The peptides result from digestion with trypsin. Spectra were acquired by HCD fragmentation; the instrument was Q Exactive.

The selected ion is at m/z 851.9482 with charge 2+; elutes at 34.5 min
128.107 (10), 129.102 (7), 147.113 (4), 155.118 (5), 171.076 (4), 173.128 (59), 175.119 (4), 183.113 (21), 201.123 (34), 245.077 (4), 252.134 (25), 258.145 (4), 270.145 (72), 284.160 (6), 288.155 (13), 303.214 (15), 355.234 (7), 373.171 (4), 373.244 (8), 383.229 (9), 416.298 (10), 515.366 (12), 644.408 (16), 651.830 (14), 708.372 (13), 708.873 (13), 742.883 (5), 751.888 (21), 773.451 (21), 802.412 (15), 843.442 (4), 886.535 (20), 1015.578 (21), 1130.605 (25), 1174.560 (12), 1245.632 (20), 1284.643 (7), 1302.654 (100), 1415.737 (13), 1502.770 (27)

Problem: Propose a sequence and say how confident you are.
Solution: VTSIGDDELEEVIRK [very strong, 99%]

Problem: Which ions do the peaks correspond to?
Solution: 1302.65 is y11; 270.15 is b3-H2O; 173.13 is a2; 201.12 is b2; 1502.77 is y13; 1130.61 is y9; 183.11 is b2-H2O; 773.45 is y6; 751.89 is y13++; 1015.58 is y8; 1245.63 is y10; 886.54 is y7; 644.41 is y5; 303.21 is y2; 802.41 is y14++; 651.83 is y11++; 708.87 is y12++ M+1; 708.37 is y12++; 1415.74 is y12; 288.16 is b3; 515.37 is y4; 416.30 is y3; 383.23 is b4-H2O; 1284.64 is y11-H2O; 129.10 is y1-H2O; 742.88 is y13-H2O++; 258.15 is internal SIG; 245.08 is internal DE; 373.17 is internal SIGD; 147.11 is y1

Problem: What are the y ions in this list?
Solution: y1, y2, y3, y4, y5, y6, y7, y8, y9, y10, y11, y12, y13 and y14.

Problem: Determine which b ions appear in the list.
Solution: b2 and b3.